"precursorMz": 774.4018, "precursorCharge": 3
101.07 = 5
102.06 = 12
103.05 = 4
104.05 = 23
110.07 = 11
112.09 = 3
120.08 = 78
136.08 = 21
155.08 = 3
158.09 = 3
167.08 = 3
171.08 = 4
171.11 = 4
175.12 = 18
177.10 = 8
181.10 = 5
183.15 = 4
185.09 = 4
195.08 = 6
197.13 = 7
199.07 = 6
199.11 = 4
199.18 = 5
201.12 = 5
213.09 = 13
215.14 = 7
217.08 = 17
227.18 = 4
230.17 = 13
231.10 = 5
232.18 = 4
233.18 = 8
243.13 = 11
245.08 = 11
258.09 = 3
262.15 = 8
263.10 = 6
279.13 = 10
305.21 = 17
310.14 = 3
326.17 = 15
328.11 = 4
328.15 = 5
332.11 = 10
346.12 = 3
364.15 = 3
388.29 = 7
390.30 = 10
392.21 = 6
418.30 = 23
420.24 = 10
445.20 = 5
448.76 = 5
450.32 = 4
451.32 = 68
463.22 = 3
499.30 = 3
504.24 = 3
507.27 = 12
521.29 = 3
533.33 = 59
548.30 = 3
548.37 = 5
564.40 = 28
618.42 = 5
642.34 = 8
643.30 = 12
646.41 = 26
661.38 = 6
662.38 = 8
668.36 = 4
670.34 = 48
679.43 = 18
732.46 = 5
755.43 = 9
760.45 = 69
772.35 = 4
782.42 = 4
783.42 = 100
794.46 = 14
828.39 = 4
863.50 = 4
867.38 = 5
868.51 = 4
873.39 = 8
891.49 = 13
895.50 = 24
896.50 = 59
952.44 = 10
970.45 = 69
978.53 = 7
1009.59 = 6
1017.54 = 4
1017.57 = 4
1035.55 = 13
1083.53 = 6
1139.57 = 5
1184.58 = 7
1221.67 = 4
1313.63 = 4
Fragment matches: y1+ 451.32 | y2+ 564.40 | y3+ 679.43 | y4+ 794.46 | y5+ 895.50 | y7+ 1139.57 | b1+ 418.30 | b2+ 533.33 | b3+ 646.41 | b4+ 760.45 | b5+ 891.49 | b6+ 978.53 | b7+ 1035.55 | b7-H2O+ 1017.54 | a1+ 390.30 | a3+ 618.42 | a4+ 732.46 | a5+ 863.50 | int N(deam)ET-H2O 328.11 | int TDD 332.11 | int N(deam)ET 346.12 | Imm-E 102.06 | Imm-M 104.05 | Imm-F 120.08 | cleaved tag 305.21
Matches:
- (tmtpro)-IDINMSGFN(deam)ETDDLK(tmtpro)	85%
- (tmtpro)-IDINMSGFNETDDLK(tmtpro) selected as M+1	15%
The extra dalton could be deamidation or an isotope peak.
PTMs: a TMTpro tag on the N-terminus, deamidation on N9 and a TMTpro tag on K15; Formula: C88[13C]14H163N19[15N]4O35S; Error: +3.5 ppm; Backbone bonds with an ion: 13 of 14; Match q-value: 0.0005; From protein: Plastin-3 (PLS3, P13797); Protein positions: 321-335; Species: Homo sapiens; Order not shown by the fragments: N9-E10

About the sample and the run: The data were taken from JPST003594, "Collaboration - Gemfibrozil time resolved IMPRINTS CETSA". Biological source: Homo sapiens. The proteins had been digested by trypsin. The instrument was Q Exactive, and the fragmentation method was HCD.